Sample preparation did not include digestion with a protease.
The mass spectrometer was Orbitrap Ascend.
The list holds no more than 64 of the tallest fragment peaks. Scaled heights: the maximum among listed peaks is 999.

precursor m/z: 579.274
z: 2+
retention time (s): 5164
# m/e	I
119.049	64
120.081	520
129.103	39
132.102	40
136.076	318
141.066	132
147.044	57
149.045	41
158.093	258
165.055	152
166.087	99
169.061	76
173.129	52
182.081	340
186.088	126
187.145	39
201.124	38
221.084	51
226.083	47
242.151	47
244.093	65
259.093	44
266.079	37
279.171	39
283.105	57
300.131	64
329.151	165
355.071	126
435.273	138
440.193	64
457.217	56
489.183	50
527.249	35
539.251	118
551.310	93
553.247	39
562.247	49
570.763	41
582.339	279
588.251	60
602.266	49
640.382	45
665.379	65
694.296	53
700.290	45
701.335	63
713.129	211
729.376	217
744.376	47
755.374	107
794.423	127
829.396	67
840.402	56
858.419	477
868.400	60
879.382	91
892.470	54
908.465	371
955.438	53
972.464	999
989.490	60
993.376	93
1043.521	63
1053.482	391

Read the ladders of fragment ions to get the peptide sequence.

The precursor sits at m/z 579.274 with charge 2+, so the neutral mass is 1156.533 Da.

The y-ion series, read from the C-terminus, with a start of 19.018 (water plus a proton):
y1 166.087: +147.069 = F
y2 279.171: +113.084 = L/I
y3 435.273: +156.102 = R
y4 582.339: +147.066 = F
y5 729.376: +147.037 = M(+15.99)
y6 858.419: +129.043 = E
y7 972.464: +114.045 = N
From the final y ion to the full peptide (MH+): 185.08 = a gap that fits A + N, or G + Q (order open)

b ions in order from the N-terminus, measured from a proton (1.007):
b2 186.088: +185.081 = a gap that fits A + N, or G + Q (order open)
b3 300.131: +114.043 = N
b? 879.382: +579.251 = an unassigned stretch
MH+ minus water minus the last b ion: 260.15 = a gap that fits F + L/I (order open)

From these steps alone: {185.081}NEM(ox)FRLF. Mass does not tell L from I, so L stands for either.

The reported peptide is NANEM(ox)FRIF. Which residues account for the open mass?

185.081 = NA (calculated 185.080)
Whole peptide: calculated 1156.534 Da, measured 1156.533.

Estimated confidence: 99%
Labelled peaks: Imm-F 120.081; a2 158.093; y1 166.087; b2-17 169.061; b2 186.088; int. NE-18 226.083; int. NE 244.093; y2 279.171; b3-17 283.105; b3 300.131; y3 435.273; b7^2 440.193; p-17^2 570.763; y4 582.339; y5-64 665.379; y5 729.376; y6-64 794.423; y6-18 840.402; y6 858.419; b7 879.382; y7-64 908.465; y7-17 955.438; y7 972.464